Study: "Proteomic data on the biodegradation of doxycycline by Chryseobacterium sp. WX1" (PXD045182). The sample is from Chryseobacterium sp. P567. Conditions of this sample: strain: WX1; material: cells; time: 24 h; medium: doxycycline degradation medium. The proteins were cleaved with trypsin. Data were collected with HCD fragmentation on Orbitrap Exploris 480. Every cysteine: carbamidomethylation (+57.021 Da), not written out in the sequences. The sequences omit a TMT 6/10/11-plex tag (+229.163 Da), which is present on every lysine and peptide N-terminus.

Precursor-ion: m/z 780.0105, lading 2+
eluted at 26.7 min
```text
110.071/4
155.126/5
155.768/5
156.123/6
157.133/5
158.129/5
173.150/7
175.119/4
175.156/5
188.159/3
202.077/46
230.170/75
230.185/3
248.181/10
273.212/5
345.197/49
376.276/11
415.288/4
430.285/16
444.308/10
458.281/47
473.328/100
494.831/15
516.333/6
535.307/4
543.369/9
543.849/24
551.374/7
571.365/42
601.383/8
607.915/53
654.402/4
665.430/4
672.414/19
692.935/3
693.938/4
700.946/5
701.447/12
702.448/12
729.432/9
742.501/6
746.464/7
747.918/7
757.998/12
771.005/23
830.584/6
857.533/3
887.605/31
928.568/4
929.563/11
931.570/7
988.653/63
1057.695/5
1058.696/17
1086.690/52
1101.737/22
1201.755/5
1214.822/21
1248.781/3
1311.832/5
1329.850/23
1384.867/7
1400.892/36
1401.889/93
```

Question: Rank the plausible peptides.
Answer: DLITGKPK (99%)

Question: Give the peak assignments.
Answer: 230.170 = tag ion; 345.197 = b(1); 376.276 = y(1); 415.288 = int GK; 430.285 = a(2); 444.308 = y(4)^2+; 458.281 = b(2); 473.328 = y(2); 494.831 = y(5)^2+; 516.333 = int TGK; 543.369 = a(3); 543.849 = b(6)^2+; 551.374 = y(6)^2+; 571.365 = b(3); 607.915 = y(7)^2+; 654.402 = b(4)-18; 672.414 = b(4); 729.432 = b(5); 771.005 = parent-18^2+; 830.584 = y(3); 887.605 = y(4); 988.653 = y(5); 1058.696 = a(6); 1086.690 = b(6); 1101.737 = y(6); 1214.822 = y(7)

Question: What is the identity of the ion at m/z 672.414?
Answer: Assignment for m/z 672.414: b(4), i.e. the first 4 residues (DLIT), charge 1+.

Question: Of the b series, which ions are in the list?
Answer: b1, b2, b3, b4, b5 and b6.

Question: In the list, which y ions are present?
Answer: y1, y2, y3, y4, y5, y6 and y7.